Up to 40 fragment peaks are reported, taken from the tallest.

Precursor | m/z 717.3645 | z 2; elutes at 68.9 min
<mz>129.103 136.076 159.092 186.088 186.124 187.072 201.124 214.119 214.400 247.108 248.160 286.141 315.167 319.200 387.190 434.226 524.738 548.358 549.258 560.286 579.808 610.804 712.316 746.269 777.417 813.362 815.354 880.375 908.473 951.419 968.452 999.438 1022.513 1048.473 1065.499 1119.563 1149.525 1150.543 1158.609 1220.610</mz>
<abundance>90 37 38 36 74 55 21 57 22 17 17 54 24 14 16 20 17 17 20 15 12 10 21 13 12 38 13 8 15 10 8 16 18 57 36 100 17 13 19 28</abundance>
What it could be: {"NVTPNMNDLFIR": 0.99}
Formula: C62H100N18O19S; Matched intensity: 33%; Backbone bonds with an ion: 6 of 11; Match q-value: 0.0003; Order taken from the database: N1-V2, N7-D8, L9-R12
Assignments:
ion	m/z
a2	186.12
b2	214.12
b3	315.17
y4	548.36
y9^2+	560.29
y10^2+	610.80
y6	777.42
y7	908.47
y8	1022.51
y9	1119.56
y10	1220.61

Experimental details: Taxon: Plasmodium falciparum 3D7. Conditions of this sample: strain: 3D7. The proteins were cleaved with trypsin. Instrument used: Q Exactive HF-X. Fragmentation used: HCD.